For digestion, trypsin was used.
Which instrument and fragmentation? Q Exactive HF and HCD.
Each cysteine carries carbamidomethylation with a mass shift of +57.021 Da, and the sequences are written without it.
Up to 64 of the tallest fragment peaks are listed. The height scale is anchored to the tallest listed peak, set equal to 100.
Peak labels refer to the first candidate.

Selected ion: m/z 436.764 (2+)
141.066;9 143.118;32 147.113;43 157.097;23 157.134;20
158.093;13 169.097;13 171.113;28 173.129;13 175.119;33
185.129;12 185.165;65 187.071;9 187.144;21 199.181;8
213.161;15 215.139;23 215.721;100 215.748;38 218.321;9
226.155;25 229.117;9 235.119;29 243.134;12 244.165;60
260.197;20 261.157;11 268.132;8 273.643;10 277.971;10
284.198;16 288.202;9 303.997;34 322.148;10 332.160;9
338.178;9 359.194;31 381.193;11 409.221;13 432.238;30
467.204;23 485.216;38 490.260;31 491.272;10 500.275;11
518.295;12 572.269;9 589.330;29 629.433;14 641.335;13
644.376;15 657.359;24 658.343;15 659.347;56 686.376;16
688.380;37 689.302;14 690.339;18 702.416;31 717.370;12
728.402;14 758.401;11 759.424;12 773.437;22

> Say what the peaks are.
147.113 [y1]; 143.118 [a2]; 490.260 [y5]; 702.416 [y7]; 589.330 [y6]; 171.113 [b2]; 284.198 [b3]; 261.157 [y2]

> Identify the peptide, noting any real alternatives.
{"VALVTGANK": "very high, 99%"}